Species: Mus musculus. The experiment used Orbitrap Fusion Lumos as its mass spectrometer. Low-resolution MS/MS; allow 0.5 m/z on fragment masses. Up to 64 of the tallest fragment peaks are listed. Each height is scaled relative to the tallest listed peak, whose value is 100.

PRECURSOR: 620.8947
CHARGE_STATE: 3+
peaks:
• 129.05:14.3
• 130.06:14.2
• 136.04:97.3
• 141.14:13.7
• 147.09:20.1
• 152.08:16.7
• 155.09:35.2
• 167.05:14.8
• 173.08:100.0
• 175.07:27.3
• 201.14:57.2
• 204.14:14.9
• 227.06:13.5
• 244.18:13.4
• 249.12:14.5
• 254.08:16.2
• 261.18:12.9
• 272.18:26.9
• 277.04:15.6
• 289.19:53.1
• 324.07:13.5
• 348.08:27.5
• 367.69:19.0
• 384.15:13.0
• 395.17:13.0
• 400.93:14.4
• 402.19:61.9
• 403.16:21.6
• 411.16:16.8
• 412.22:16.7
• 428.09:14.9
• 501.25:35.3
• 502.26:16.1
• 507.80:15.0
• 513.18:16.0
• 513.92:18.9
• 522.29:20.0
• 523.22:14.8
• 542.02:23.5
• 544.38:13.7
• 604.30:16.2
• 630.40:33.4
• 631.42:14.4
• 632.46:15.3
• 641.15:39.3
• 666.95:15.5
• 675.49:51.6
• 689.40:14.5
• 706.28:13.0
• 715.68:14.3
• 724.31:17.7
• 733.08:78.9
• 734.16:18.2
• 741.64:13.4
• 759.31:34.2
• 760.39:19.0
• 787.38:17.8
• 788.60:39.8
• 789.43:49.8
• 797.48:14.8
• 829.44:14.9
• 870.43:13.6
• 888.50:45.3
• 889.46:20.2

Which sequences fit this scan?
AEDS[+79.9663]S[+79.9663]EGHEEEVLGGR - 0.99

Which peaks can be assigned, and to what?
173.08: a2, 175.07: y1, 201.14: b2, 289.19: y3, 402.19: y4, 403.16: y4 13C, 501.25: y5, 502.26: y5 13C, 513.18: y9²⁺, 542.02: y10²⁺, 630.40: y6, 631.42: y6 13C, 724.31: y13-H3PO4²⁺, 759.31: y7, 760.39: y7 13C, 888.50: y8, 889.46: y8 13C

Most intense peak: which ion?
m/z 173.08 corresponds to a2, i.e. the first 2 residues (AE), charge 1+, minus CO.

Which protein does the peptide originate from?
Receptor-type tyrosine-protein phosphatase-like N (Ptprn, Q60673), residues 304 to 319.

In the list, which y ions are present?
y1, y3, y4, y5, y6, y7, y8, y9 and y10.